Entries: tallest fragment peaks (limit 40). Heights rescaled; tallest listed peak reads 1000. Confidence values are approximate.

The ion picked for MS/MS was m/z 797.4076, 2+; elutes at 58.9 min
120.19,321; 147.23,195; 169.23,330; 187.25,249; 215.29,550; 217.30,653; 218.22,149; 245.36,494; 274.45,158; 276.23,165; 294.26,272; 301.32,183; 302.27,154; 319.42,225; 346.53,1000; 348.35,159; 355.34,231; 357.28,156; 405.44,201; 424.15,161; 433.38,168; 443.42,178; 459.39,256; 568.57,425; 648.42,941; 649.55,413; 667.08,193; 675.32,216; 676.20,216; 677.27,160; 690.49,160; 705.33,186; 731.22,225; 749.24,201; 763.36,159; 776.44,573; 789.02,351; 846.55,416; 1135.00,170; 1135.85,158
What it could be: {"LMFK(carb)NAPTPQEFK": "90%"}
PTMs: carbamylation on K4 | Formula: C73H112N18O20S | Precursor error: -0.9 ppm | Cleavages seen: 6 of 12 | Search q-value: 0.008 | Source protein: Neural cell adhesion molecule 1 (Ncam1, P13595) | Protein positions: 118-130 | Observed mass: 1592.801 Da
Peak assignments:
120.19,321 "immonium F"; 147.23,195 "y1"; 169.23,330 "unassigned"; 187.25,249 "unassigned"; 215.29,550 "unassigned"; 217.30,653 "a2"; 218.22,149 "unassigned"; 245.36,494 "b2"; 274.45,158 "unassigned"; 276.23,165 "y2-H2O"; 294.26,272 "y2"; 301.32,183 "unassigned"; 302.27,154 "unassigned"; 319.42,225 "unassigned"; 346.53,1000 "unassigned"; 348.35,159 "unassigned"; 355.34,231 "unassigned"; 357.28,156 "unassigned"; 405.44,201 "unassigned"; 424.15,161 "y7 2+"; 433.38,168 "unassigned"; 443.42,178 "unassigned"; 459.39,256 "y8 2+"; 568.57,425 "unassigned"; 648.42,941 "y5"; 649.55,413 "y5 isotope"; 667.08,193 "unassigned"; 675.32,216 "unassigned"; 676.20,216 "unassigned"; 677.27,160 "unassigned"; 690.49,160 "unassigned"; 705.33,186 "unassigned"; 731.22,225 "unassigned"; 749.24,201 "unassigned"; 763.36,159 "unassigned"; 776.44,573 "unassigned"; 789.02,351 "unassigned"; 846.55,416 "y7"; 1135.00,170 "unassigned"; 1135.85,158 "unassigned"

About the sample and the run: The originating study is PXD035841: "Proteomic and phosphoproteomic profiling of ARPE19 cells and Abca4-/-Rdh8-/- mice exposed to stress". Organisms in this study: Homo sapiens and Mus musculus. Sample details: genotype: Abca4-/-Rdh8-/- double knockout; material: retina. Cleaved with trypsin. The measurements used Orbitrap Fusion Lumos as the mass spectrometer and HCD for fragmentation. Fragment tolerance: 0.5 m/z.